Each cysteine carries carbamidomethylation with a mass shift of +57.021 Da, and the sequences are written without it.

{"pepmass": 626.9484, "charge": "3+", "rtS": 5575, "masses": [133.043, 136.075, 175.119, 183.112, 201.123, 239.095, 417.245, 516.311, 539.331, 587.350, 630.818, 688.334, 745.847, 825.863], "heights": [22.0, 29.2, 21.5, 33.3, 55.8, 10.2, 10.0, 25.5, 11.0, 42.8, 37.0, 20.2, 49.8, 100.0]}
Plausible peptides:
1. EVCDDERDCIAVLER - 99%
Molecular formula: C74H123N23O30S2
Intensity explained: 82%
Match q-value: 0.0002
From protein: Serine/threonine-protein phosphatase 4 regulatory subunit 1 (PPP4R1, Q8TF05)
Position in protein: 76-90
Observed mass: 1877.823 Da
Stretches of unproven order: E1-V2, E6-I10, L13-E14
Peak annotations: 175.119 is y1 +R, 417.245 is y3 +LE, 516.311 is y4 +V, 587.350 is y5 +A, 630.818 is y10 2+, 688.334 is y11 2+ +D, 745.847 is y12 2+ +D, 825.863 is y13 2+ +C, 201.123 is a2, 133.043 is imm. C(cam)

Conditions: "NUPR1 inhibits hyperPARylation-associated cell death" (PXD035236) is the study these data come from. Derived from Homo sapiens. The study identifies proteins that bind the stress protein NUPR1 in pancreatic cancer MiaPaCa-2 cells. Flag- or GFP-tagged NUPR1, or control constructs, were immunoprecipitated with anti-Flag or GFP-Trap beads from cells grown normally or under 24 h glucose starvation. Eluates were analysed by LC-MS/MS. Conditions of this sample: strain: MiaPaCa-2; material: cell lysate immunoprecipitate; treatment: control (complete DMEM); time: 24 h; extract: anti-GFP immunoprecipitation (GFP-Trap). Protease used: trypsin. Run on Q Exactive Plus, fragmented with HCD.